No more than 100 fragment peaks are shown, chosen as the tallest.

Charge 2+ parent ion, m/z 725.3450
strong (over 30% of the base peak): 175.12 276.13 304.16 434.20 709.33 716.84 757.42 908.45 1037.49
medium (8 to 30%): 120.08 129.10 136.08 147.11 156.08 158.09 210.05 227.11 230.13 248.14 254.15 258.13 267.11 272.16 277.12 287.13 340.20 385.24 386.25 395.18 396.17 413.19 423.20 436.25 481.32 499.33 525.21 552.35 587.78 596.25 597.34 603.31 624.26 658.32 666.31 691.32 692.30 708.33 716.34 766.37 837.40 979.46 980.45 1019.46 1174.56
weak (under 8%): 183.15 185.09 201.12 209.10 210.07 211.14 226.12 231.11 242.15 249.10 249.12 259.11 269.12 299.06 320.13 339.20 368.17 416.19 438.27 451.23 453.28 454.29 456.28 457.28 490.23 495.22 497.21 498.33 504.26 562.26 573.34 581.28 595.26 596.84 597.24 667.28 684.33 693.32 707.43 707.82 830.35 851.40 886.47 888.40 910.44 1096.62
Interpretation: QFHEAAYLADER, 99%
PTMs: none
Molecular formula: C64H92N18O21
Explained intensity: 50%
Bond coverage: 9 of 11
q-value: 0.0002
Taxon: Homo sapiens
Residues whose order the peaks leave open: Q1-F2, A9-D10
What each peak is: 120.08 [Imm-F]; 136.08 [Imm-Y]; 158.09 [y1-17]; 175.12 [y1]; 248.14 [a2]; 249.10 [internal-HE-18]; 258.13 [b2-18]; 259.11 [b2-17]; 267.11 [internal-HE]; 276.13 [b2]; 287.13 [y2-17]; 304.16 [y2]; 395.18 [b3-18]; 396.17 [b3-17]; 413.19 [b3]; 490.23 [y4]; 525.21 [b4-17]; 587.78 [y10^2]; 595.26 [b5-18]; 596.25 [b5-17]; 603.31 [y5]; 667.28 [b6-17]; 716.34 [precursor-18^2]; 716.84 [precursor-17^2]; 766.37 [y6]; 830.35 [b7-17]; 837.40 [y7]; 908.45 [y8]; 1037.49 [y9]; 1174.56 [y10]

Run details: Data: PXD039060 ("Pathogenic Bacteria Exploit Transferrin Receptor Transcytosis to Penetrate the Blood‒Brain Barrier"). The sample originates from Homo sapiens. The study asks how meningitis-causing bacteria (NMEC, GBS and SPN) cross the blood-brain barrier, testing whether bacteria-containing vesicles fuse with transferrin receptor vesicles to allow transcytosis in human brain microvascular endothelial cells. Bacteria-containing vesicles were isolated magnetically from infected cells for proteomic analysis. The protein sample was treated with trypsin for digestion. Peptides were fragmented with HCD and the spectra were recorded on Q Exactive HF.